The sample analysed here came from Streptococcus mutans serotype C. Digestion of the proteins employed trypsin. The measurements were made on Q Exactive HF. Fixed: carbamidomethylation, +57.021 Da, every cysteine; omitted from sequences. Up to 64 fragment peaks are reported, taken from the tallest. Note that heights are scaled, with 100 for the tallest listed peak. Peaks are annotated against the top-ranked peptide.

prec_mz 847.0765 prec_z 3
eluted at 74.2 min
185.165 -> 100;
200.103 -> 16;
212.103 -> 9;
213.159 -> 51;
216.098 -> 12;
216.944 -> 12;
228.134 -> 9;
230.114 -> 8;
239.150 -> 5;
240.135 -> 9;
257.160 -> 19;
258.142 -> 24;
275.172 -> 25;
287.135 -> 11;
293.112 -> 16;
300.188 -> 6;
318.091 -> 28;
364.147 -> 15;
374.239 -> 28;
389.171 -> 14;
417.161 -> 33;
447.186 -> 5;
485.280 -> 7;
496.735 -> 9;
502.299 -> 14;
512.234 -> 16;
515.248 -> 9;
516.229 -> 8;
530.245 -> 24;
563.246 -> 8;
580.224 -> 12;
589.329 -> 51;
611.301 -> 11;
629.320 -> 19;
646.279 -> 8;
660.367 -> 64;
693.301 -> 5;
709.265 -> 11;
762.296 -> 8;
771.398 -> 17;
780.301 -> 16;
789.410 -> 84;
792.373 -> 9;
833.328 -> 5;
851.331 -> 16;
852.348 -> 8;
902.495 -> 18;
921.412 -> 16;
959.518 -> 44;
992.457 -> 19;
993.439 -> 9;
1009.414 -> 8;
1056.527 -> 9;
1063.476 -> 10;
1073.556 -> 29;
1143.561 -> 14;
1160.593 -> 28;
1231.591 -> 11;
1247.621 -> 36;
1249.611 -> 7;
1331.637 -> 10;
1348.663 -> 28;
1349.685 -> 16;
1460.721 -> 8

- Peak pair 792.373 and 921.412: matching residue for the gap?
  Here the gap is 129.039, a match for glutamate (E) with its residue mass of 129.043.

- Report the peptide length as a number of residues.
  Residue count: 24.

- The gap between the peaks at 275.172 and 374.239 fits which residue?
  The spacing of 99.067 matches valine (V), whose residue mass is 99.068.

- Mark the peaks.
  y(2)+ +QK: 275.17
y(3)+ +V: 374.24
y(4)+ +Q: 502.30
y(5)+ +S: 589.33
y(6)+ +A: 660.37
y(7)+ +E: 789.41
y(8)+ +L: 902.50
y(9)+ +G: 959.52
y(10)+ +N: 1073.56
y(11)+ +S: 1160.59
y(12)+ +S: 1247.62
y(13)+ +T: 1348.66
b(2)+ +LV: 213.16
b(3)+ +S: 300.19
b(5)+ +DD: 530.25
b(6)+ +V: 629.32
b(7)+ +Y: 792.37
b(8)+ +E: 921.41
b(9)+ +A: 992.46
y(2)-H2O+: 257.16
y(2)-NH3+: 258.14
y(7)-H2O+: 771.40
y(10)-NH3+: 1056.53
y(11)-NH3+: 1143.56
y(13)-NH3+: 1331.64
b(5)-H2O+: 512.23
b(6)-H2O+: 611.30
a(2)+: 185.17
internal AQ: 200.10
internal QT-H2O: 212.10
internal SQ: 216.10
internal QV: 228.13
internal QT: 230.11
internal ASQ: 287.14
internal YE: 293.11
internal SDD: 318.09
internal YEA: 364.15
internal VSDD: 417.16

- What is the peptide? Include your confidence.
  LVSDDVYEAAQTSSNGLEASQVQK
Est. probability: 0.99
Runners-up: none